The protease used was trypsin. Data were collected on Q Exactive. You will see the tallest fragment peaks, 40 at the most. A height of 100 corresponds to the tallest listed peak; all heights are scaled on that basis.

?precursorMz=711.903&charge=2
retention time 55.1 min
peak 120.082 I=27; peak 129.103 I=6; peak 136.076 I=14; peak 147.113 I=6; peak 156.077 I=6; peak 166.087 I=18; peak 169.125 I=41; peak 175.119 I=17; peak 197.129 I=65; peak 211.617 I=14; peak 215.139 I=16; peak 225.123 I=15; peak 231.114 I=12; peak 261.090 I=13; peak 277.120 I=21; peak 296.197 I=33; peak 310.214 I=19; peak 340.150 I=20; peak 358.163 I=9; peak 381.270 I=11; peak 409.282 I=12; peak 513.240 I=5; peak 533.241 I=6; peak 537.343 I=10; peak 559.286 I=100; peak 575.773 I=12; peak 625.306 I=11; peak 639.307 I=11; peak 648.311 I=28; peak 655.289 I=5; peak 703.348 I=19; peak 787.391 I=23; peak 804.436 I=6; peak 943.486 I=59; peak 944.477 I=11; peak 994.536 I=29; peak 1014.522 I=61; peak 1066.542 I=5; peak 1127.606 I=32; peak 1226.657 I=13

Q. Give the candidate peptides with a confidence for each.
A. VPVIAGVIDPATDR (99%)

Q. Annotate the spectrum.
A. 175.119 = y(1), 559.286 = y(5), 787.391 = y(7), 943.486 = y(9), 1014.522 = y(10), 1127.606 = y(11), 197.129 = b(2), 296.197 = b(3), 409.282 = b(4), 537.343 = b(6), 310.214 = internal PVI